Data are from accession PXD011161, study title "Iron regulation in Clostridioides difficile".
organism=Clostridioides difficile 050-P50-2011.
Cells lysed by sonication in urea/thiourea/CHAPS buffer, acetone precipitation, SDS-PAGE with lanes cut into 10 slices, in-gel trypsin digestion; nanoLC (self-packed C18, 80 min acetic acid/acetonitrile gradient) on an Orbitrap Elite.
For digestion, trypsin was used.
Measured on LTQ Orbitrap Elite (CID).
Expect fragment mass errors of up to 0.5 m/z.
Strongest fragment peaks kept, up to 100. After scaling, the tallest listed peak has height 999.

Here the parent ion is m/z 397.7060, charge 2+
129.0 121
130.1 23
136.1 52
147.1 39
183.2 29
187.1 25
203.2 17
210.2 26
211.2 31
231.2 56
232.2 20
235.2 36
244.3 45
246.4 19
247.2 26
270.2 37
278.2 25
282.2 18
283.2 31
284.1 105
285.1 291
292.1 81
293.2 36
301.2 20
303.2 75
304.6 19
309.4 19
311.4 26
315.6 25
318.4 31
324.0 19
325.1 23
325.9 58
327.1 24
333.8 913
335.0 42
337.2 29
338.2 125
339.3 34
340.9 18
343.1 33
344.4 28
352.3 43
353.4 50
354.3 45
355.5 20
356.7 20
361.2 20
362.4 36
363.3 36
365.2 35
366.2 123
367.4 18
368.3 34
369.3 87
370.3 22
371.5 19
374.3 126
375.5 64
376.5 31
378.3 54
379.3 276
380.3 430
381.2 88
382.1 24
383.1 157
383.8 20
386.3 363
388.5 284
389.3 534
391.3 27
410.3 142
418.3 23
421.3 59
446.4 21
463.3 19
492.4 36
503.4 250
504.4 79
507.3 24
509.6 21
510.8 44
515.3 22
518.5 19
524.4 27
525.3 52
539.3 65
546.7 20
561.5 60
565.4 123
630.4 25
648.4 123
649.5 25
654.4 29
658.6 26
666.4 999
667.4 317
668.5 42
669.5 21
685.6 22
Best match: GAYEAGVK
Confidence: high, 99%
Calculated mass: 793.3970 Da; Cleavages seen: 6 of 7; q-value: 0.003; Protein: Indolepyruvate oxidoreductase subunit IorA (iorA, A0AAX3GY19); Residues: 14-21; Precursor neutral mass: 793.397 Da; Order taken from the database: G6-V7
Matched peaks:
666.4 → y6+
333.8 → y6++
667.4 → y6+ isotope
503.4 → y5+
374.3 → y4+
648.4 → b7+
129.0 → b2+
369.3 → y7++
292.1 → b3+
504.4 → y5+ isotope
303.2 → y3+
421.3 → b4+
136.1 → imm. Y
147.1 → y1+
649.5 → b7+ isotope